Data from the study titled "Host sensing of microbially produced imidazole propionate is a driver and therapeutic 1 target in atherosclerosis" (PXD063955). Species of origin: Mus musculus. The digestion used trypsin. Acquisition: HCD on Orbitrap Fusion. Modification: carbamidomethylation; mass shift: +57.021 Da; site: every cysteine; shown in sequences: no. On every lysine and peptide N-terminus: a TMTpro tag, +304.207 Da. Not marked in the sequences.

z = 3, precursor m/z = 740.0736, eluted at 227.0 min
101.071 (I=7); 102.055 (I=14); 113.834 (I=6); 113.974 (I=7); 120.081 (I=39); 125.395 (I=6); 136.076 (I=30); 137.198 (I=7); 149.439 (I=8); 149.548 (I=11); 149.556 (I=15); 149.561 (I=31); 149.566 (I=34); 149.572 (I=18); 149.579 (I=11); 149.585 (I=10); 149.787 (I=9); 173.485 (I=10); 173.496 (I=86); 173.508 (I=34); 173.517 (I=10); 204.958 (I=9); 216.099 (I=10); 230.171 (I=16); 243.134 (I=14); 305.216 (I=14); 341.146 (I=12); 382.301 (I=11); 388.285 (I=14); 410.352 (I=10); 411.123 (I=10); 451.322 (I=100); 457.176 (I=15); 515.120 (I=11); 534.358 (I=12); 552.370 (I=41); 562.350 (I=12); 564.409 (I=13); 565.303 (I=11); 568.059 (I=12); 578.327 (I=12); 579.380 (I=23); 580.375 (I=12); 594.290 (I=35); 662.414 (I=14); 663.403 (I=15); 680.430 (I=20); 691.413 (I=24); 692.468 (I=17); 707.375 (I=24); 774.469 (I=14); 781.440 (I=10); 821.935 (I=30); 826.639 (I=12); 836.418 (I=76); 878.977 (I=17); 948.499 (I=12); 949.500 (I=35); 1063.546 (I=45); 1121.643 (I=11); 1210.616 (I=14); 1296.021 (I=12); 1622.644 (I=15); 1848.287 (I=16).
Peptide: CQ(deam)LEINFNTLQTK (0.99)
Molecular formula: C85[13C]14H162N20[15N]4O30S; Theoretical neutral mass: 2217.1961 Da; Intensity explained: 40%; Bonds covered: 9 of 12; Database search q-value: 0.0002; Neutral mass: 2217.199 Da
Labelled peaks: 101.071 immonium Q, 102.055 immonium E, 120.081 immonium F, 305.216 tag ion, 451.322 y1, 534.358 y2-H2O, 552.370 y2, 594.290 b2, 662.414 y3-H2O, 663.403 y3-NH3, 680.430 y3, 707.375 b3, 836.418 b4, 949.500 b5, 1063.546 b6, 1210.616 b7